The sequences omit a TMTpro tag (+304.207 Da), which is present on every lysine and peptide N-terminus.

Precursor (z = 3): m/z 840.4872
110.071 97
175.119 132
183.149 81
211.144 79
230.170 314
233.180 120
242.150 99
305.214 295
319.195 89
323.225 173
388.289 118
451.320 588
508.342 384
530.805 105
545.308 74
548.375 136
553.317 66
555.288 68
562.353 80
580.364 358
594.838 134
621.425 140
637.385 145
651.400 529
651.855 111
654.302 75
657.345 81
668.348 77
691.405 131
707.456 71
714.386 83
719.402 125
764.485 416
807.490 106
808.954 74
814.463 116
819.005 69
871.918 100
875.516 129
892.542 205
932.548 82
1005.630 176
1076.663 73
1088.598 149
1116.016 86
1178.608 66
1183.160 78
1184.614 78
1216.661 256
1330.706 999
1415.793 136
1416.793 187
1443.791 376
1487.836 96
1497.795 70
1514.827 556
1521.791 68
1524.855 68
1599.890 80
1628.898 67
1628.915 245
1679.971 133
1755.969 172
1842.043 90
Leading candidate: RTEPTAQQNLALQLAEK (0.99)
Mods: only the fixed ones
Molecular formula: C97[13C]14H189N27[15N]4O34
Calculated mass: 2518.4364 Da
Mass error: +1.3 ppm
Bond coverage: 11 of 16
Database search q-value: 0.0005
Protein's organism: Mus musculus
Neutral mass: 2518.440 Da
Specificity: one end was not made by the enzyme
Stretches of unproven order: R1-E3, P4-Q7
Labelled peaks: 242.150 int. LQ, 305.214 whole tag, 451.320 y1, 562.353 y2-H2O, 580.364 y2, 651.400 y3, 657.345 b9-NH3 2+, 691.405 b3, 764.485 y4, 814.463 b12 2+, 875.516 y5-NH3, 892.542 y5, 1005.630 y6, 1076.663 y7, 1088.598 b7, 1216.661 b8, 1330.706 b9, 1415.793 a10, 1416.793 a10 iso1, 1443.791 b10, 1497.795 b11-NH3, 1514.827 b11, 1755.969 b13

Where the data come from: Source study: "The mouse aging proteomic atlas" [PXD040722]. The sample was sourced from Mus musculus. Sample details: strain: C57BL/6J; genotype: wild type; mixed in run: ages 6, 15, 24 and 30 months. Cleaved with trypsin. Recorded on Orbitrap Fusion Lumos.